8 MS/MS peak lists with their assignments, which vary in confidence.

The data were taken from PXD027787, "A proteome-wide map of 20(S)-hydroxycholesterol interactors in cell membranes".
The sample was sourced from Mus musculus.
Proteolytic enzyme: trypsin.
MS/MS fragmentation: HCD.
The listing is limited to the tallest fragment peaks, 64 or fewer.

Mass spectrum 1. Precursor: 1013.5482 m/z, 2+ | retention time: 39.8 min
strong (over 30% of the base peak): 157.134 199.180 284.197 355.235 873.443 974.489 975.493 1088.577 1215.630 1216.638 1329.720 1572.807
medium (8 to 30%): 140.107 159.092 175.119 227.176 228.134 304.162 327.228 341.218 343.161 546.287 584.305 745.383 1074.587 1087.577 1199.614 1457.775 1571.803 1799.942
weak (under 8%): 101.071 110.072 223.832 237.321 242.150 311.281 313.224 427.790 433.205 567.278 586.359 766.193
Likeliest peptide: IIGAVDQIQ[+0.9840]LTQAQLEER
Chance of being right: 0.90
Precursor neutral mass: 2025.082 Da
Fragment assignments:
101.07: imm Q
175.12: y1
199.18: a2
227.18: b2
228.13: int. GAV
242.15: int. QI
284.20: b3
304.16: y2
341.22: int. IGAV
343.16: int. VDQ
355.24: b4
433.21: y3
546.29: y4
745.38: y6
873.44: y7
974.49: y8
1087.58: y9
1329.72: y11
1457.78: y12
1572.81: y13
1799.94: y16

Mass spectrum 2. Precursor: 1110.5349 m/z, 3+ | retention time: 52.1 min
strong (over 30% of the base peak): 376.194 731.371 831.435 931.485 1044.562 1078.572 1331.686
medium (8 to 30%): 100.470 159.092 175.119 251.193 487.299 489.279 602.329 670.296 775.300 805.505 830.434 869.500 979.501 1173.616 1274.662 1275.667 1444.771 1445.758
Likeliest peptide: unidentified
Precursor neutral mass: 3328.583 Da

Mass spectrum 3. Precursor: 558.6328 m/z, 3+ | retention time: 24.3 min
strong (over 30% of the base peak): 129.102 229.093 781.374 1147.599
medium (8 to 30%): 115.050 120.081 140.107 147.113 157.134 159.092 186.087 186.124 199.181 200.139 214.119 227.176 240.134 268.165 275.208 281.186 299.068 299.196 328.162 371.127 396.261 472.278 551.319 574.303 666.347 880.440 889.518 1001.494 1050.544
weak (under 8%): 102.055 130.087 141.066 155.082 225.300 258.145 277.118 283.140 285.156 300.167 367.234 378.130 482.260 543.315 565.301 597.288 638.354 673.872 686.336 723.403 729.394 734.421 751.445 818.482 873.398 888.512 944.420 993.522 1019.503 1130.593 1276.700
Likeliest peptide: [+43.0058]-ANVAKPGLVDDFEKK
Chance of being right: 0.90
Precursor neutral mass: 1672.877 Da
Fragment assignments:
102.06: imm E
115.05: b1
120.08: imm F
129.10: y1-H2O
130.09: y1-NH3
147.11: y1
155.08: int. PG
186.12: int. NV-CO
200.14: int. AK
214.12: int. NV
229.09: b2
240.13: int. EK-H2O
258.15: int. EK
268.17: int. PGL
275.21: y2
277.12: int. FE
285.16: int. NVA
300.17: a3
328.16: b3
367.23: int. PGLV
378.13: int. DDF
396.26: int. VAKP
482.26: int. PGLVD
551.32: y4
565.30: y10-H2O++
574.30: y10++
597.29: int. PGLVDD
638.35: y11++
666.35: y5
673.87: y12++
723.40: y13++
781.37: y6
880.44: y7
993.52: y8
1050.54: y9
1147.60: y10

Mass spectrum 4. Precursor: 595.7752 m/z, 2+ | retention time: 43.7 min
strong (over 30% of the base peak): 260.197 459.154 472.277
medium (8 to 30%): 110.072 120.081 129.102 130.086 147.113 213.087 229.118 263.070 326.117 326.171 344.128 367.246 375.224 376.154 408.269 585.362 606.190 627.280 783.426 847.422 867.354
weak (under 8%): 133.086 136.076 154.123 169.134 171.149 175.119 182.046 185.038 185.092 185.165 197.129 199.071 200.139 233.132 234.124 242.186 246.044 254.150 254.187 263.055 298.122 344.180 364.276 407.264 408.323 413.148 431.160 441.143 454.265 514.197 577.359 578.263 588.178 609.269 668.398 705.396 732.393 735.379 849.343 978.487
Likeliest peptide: C[+39.9949]SLDM[+15.9949]IPDLK
Chance of being right: 0.70
Precursor neutral mass: 1189.536 Da
Fragment assignments:
129.10: y1-H2O
130.09: y1-NH3
147.11: y1
185.09: int. PD-CO
213.09: int. PD
229.12: int. LD
242.19: y2-H2O
260.20: y2
263.07: int. DM[+15.9949]
326.12: b3-H2O
326.17: int. IPD
344.13: b3
375.22: y3
376.15: int. LDM[+15.9949]
431.16: a4
441.14: b4-H2O
454.27: y4-H2O
459.15: b4
472.28: y4
585.36: y5
588.18: b5-H2O
606.19: b5
668.40: y6-CH4SO
732.39: y6
783.43: y7-CH4SO
847.42: y7
867.35: b8-CH4SO

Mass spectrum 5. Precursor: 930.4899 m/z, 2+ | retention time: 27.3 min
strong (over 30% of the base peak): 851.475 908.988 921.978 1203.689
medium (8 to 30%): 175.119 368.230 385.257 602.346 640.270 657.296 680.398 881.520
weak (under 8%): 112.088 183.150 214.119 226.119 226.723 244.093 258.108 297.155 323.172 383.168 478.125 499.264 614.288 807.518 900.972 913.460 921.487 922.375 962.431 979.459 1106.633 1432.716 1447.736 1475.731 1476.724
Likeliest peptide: [+43.0058]-DVNERPPQPQASIPLR
Chance of being right: 0.85
Precursor neutral mass: 1858.965 Da
Fragment assignments:
112.09: imm R-NH3
175.12: y1
214.12: int. VN
226.12: int. PQ
244.09: int. NE
258.11: b2
297.16: int. PQA
323.17: int. PPQ
368.23: y3-NH3
385.26: y3
499.26: int. VNER
602.35: y11++
640.27: b5-NH3
657.30: b5
680.40: y12++
851.48: y15++
881.52: y8
921.49: parent-H2O++
921.98: parent-NH3++
962.43: b8-NH3
979.46: b8
1106.63: y10
1203.69: y11
1447.74: a13
1475.73: b13
1476.72: b13 isotope

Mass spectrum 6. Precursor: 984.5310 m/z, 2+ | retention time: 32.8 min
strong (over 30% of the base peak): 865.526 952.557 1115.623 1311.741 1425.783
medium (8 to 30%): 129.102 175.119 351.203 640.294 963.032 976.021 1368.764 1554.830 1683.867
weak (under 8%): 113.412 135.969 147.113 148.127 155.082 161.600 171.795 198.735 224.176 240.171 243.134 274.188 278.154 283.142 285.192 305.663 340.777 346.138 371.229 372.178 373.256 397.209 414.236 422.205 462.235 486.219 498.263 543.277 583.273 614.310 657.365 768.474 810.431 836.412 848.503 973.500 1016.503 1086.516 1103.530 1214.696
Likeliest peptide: [+43.0058]-KLEEGGPVYSPPAQVVVR
Chance of being right: 0.85
Precursor neutral mass: 1967.047 Da
Fragment assignments:
155.08: int. GP
175.12: y1
243.13: int. LE
274.19: y2
285.19: b2
372.18: int. LEE
373.26: y3
397.21: b3-NH3
414.24: b3
543.28: b4
583.27: b5-NH3
640.29: b6-NH3
768.47: y7
836.41: b8-NH3
848.50: y8-NH3
865.53: y8
952.56: y9
976.02: parent-NH3++
1016.50: b9
1086.52: b10-NH3
1103.53: b10
1115.62: y10
1214.70: y11
1311.74: y12
1368.76: y13
1425.78: y14
1554.83: y15
1683.87: y16

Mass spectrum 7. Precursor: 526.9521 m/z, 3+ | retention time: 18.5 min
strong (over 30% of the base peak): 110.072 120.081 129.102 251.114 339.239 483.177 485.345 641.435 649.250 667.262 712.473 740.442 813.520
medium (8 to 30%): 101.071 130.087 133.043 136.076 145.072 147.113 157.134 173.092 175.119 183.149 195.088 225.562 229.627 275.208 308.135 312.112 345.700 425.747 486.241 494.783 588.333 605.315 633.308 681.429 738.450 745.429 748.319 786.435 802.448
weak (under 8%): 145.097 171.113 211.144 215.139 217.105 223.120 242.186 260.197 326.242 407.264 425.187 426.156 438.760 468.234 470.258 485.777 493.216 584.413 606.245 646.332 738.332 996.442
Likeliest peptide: [+43.0058]-MHGGGPSVTAGVPLKK
Chance of being right: 0.85
Precursor neutral mass: 1577.834 Da
Fragment assignments:
110.07: imm H
129.10: y1-H2O
130.09: y1-NH3
145.10: int. TA-CO
147.11: y1
173.09: int. TA
183.15: int. PL-CO
195.09: int. HG
211.14: int. PL
242.19: int. LK
275.21: y2
312.11: b2
339.24: int. PLK
407.26: y8++
425.19: b9-H2O++
426.16: b4
483.18: b5
485.35: y4
584.41: y5
641.44: y6
649.25: b7-H2O
667.26: b7
712.47: y7
748.32: b8-H2O
813.52: y8

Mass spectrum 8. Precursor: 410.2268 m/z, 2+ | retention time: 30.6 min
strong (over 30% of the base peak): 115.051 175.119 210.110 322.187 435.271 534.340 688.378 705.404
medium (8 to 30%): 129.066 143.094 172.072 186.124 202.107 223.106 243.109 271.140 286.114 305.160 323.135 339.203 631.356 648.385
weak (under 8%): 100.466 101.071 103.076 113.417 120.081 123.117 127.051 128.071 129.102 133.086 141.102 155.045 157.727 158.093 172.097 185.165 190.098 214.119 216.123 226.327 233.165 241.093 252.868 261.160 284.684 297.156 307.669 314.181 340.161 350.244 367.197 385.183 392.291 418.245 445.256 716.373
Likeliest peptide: [+43.0058]-AGNVIFR
Chance of being right: 0.90
Precursor neutral mass: 818.439 Da
Fragment assignments:
115.05: b1
120.08: imm F
158.09: y1-NH3
172.07: b2
175.12: y1
186.12: int. NV-CO
214.12: int. NV
233.17: int. IF-CO
261.16: int. IF
271.14: int. GNV
286.11: b3
305.16: y2-NH3
322.19: y2
385.18: b4
418.25: y3-NH3
435.27: y3
534.34: y4
631.36: y5-NH3
648.39: y5
688.38: y6-NH3
705.40: y6